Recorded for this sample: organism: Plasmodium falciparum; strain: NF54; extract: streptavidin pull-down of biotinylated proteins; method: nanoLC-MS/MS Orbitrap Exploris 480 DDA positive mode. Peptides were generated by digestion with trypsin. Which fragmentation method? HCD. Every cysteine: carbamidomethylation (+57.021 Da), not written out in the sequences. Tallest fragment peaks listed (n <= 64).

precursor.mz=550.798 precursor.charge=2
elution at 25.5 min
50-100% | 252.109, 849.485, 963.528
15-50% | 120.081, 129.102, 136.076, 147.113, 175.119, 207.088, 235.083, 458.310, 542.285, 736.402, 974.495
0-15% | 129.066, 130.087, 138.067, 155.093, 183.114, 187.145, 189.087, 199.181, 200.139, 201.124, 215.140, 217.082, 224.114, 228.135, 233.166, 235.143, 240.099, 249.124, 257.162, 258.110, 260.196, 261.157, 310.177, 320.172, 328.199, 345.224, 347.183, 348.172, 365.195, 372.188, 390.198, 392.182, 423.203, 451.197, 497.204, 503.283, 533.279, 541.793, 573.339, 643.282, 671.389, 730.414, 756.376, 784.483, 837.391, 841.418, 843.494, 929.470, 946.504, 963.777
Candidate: HNLYDLAVR
Estimated probability: 99%
PTMs: none; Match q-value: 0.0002; Order taken from the database: A7-V8
Peaks accounted for:
175.12 y1
345.22 y3
458.31 y4
573.34 y5
736.40 y6
849.49 y7
963.53 y8
252.11 b2
365.20 b3
643.28 b5
756.38 b6
257.16 y2-NH3
328.20 y3-NH3
946.50 y8-NH3
235.08 b2-NH3
347.18 b3-H2O
224.11 a2
541.79 parent-H2O(2+)
542.29 parent-NH3(2+)
200.14 internal NL-CO
228.14 internal NL
392.18 internal LYD
136.08 imm Y